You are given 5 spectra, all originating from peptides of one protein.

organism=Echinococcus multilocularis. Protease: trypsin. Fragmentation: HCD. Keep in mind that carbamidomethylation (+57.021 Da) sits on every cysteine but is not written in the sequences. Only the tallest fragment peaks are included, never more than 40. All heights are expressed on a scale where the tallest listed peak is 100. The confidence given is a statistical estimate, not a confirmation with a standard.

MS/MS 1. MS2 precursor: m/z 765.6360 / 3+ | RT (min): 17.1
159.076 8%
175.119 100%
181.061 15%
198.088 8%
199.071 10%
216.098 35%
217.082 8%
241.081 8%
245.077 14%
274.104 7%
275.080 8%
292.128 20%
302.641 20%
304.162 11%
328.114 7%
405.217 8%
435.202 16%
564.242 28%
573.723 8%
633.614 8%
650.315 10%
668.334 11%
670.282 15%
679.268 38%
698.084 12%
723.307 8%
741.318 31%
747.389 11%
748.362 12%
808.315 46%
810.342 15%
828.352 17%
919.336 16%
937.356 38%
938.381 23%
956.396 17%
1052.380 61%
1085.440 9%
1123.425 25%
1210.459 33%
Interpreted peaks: 175.119 -> y1; 304.162 -> y2; 435.202 -> y3; 564.242 -> y4; 679.268 -> y5; 808.315 -> y6; 937.356 -> y7; 1052.380 -> y8; 1123.425 -> y9; 1210.459 -> y10; 216.098 -> b2; 670.282 -> b6; 741.318 -> b7; 828.352 -> b8; 956.396 -> b9; 1085.440 -> b10; 919.336 -> y7-H2O; 198.088 -> b2-H2O; 199.071 -> b2-NH3; 723.307 -> b7-H2O; 810.342 -> b8-H2O; 938.381 -> b9-H2O; 159.076 -> internal AS; 217.082 -> internal ES; 245.077 -> internal DE; 274.104 -> internal SAD
Likeliest peptide: SQTSHEASQESADEEDEMER, probability 99%

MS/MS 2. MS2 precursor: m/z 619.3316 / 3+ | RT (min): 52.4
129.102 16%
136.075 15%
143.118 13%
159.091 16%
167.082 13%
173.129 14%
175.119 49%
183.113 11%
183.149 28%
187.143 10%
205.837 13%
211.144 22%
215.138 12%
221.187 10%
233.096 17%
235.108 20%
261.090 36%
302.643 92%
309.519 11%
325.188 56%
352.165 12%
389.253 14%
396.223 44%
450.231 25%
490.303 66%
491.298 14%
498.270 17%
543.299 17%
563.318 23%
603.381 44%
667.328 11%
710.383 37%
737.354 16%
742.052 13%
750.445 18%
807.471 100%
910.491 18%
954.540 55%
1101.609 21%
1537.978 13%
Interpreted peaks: 175.119 -> y1; 389.253 -> y3; 490.303 -> y4; 603.381 -> y5; 750.445 -> y6; 807.471 -> y7; 954.540 -> y8; 1101.609 -> y9; 261.090 -> b2; 233.096 -> a2; 183.149 -> internal PL-CO; 187.143 -> internal LT-CO; 211.144 -> internal PL; 215.138 -> internal LT; 325.188 -> internal PLN; 352.165 -> internal FFG; 396.223 -> internal PLNA
Likeliest peptide: EMVPLNAFFGFLTTLR, probability 99%

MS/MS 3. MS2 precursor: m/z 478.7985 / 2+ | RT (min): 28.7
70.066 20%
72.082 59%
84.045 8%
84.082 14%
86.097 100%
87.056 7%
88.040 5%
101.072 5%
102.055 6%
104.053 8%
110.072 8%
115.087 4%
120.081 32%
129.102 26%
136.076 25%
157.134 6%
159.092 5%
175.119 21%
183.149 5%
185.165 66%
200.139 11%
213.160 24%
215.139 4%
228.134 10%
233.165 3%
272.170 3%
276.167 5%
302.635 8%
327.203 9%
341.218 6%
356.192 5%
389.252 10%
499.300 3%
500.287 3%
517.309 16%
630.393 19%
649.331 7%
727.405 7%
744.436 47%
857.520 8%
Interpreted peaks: 175.119 -> y1; 276.167 -> y2; 389.252 -> y3; 517.309 -> y4; 630.393 -> y5; 744.436 -> y6; 857.520 -> y7; 213.160 -> b2; 327.203 -> b3; 499.300 -> y4-H2O; 500.287 -> y4-NH3; 727.405 -> y6-NH3; 185.165 -> a2; 200.139 -> internal LN-CO; 215.139 -> internal LT; 228.134 -> internal LN; 341.218 -> internal LNL; 356.192 -> internal NLQ; 72.082 -> imm. V; 84.045 -> imm. Q-NH3; 86.097 -> imm. L/I; 87.056 -> imm. N; 101.072 -> imm. Q
Likeliest peptide: VLNLQLTR, probability 99%

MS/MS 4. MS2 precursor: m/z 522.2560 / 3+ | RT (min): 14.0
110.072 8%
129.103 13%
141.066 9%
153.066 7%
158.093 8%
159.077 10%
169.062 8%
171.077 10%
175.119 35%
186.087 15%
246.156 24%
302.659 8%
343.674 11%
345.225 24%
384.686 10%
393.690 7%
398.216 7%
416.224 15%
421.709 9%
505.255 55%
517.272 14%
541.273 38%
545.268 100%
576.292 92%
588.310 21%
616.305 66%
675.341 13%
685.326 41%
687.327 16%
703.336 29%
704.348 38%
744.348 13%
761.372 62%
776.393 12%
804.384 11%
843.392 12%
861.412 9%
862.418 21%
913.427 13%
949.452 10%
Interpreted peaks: 175.119 -> y1; 246.156 -> y2; 345.225 -> y3; 505.255 -> y4; 576.292 -> y5; 704.348 -> y6; 761.372 -> y7; 862.418 -> y8; 949.452 -> y9; 416.224 -> b4; 545.268 -> b5; 616.305 -> b6; 703.336 -> b7; 804.384 -> b8; 861.412 -> b9; 158.093 -> y1-NH3; 687.327 -> y6-NH3; 744.348 -> y7-NH3; 398.216 -> b4-H2O; 685.326 -> b7-H2O; 393.690 -> b8-H2O 2+; 843.392 -> b9-H2O; 517.272 -> a5; 588.310 -> a6; 675.341 -> a7; 776.393 -> a8; 141.066 -> internal AS-H2O; 159.077 -> internal AS; 186.087 -> internal GQ
Likeliest peptide: RATSEASTGQACVAR, probability 99%

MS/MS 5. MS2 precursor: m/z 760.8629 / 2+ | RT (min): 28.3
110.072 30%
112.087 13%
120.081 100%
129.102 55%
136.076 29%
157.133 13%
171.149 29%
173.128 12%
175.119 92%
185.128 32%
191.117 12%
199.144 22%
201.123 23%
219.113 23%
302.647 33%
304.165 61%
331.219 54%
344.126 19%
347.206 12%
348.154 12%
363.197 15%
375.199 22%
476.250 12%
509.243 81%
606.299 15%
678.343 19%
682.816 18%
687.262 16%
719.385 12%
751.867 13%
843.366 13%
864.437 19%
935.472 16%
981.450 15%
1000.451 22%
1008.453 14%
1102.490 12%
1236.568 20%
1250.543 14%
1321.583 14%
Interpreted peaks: 175.119 -> y1; 331.219 -> y2; 509.243 -> y8 2+; 682.816 -> y11 2+; 304.165 -> b3; 375.199 -> b4; 1000.451 -> y8-NH3; 129.102 -> a2; 347.206 -> a4; 191.117 -> internal FA-CO; 219.113 -> internal FA; 344.126 -> internal PMD; 348.154 -> internal FAE; 687.262 -> internal PMDIDD; 112.087 -> imm. R-NH3; 120.081 -> imm. F
Likeliest peptide: GVFAEPMDIDDRR, probability 99%

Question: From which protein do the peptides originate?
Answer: DCC interacting protein 13 beta (EmuJ_000769900, A0A068Y5Q7).

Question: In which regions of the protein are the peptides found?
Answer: EMVPLNAFFGFLTTLR (213-228), GVFAEPMDIDDRR (355-367), SQTSHEASQESADEEDEMER (458-477), RATSEASTGQACVAR (555-569), VLNLQLTR (651-658).

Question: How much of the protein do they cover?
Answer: 72 out of 745 residues (10%).